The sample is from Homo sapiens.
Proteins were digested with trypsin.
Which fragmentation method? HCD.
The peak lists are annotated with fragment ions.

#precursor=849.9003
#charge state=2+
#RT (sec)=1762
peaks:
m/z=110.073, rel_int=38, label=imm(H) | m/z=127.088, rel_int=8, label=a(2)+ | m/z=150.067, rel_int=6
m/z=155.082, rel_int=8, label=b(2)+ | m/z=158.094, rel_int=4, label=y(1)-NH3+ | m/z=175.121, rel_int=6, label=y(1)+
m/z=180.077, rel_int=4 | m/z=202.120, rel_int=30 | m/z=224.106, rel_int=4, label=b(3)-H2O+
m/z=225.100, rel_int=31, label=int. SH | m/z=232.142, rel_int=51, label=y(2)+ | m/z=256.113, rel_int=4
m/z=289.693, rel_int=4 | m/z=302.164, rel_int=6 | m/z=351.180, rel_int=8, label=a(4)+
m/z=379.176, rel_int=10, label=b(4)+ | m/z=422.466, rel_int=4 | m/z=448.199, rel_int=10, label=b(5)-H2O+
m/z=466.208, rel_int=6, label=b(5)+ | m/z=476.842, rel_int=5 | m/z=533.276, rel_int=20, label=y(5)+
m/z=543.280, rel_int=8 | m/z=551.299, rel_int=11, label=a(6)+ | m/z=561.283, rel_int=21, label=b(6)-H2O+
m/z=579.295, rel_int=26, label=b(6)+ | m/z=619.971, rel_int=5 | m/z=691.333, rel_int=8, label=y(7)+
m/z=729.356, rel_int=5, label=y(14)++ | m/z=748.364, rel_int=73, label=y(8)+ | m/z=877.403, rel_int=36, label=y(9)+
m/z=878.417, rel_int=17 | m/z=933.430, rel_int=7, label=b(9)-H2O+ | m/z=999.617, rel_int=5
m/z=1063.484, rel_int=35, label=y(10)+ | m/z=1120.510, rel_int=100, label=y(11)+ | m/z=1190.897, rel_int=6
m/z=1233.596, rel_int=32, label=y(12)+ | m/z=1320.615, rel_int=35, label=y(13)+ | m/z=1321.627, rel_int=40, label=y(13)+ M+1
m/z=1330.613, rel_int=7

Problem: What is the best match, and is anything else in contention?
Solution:
* GPSHSLGWEGGTTAEGR (confidence 99%)